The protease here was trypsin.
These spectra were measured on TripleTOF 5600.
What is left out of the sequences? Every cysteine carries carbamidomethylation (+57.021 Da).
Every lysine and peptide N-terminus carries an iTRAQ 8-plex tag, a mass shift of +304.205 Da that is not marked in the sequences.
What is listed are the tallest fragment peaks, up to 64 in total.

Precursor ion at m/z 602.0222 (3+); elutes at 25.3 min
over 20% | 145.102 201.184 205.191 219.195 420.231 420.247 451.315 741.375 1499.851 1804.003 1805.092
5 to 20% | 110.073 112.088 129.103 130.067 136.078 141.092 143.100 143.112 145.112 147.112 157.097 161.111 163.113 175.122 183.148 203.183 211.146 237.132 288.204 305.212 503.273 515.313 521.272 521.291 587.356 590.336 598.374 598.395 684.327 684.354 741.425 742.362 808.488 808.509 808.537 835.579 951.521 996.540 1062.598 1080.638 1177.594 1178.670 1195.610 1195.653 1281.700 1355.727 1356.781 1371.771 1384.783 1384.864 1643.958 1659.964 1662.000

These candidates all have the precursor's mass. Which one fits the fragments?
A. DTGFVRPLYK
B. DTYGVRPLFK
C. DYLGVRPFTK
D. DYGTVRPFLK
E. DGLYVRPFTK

DTYGVRPLFK, choice B.

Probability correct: 0.99
Identified fragments:
- 451.315: y1
- 420.247: b1
- 741.375: b4
- 136.078: imm(Y)
- 808.537: y4
- 305.212: whole tag
- 996.540: b6
- 598.395: y2
- 521.291: b2
- 112.088: imm(R-NH3)
- 684.354: b3
- 503.273: b2-H2O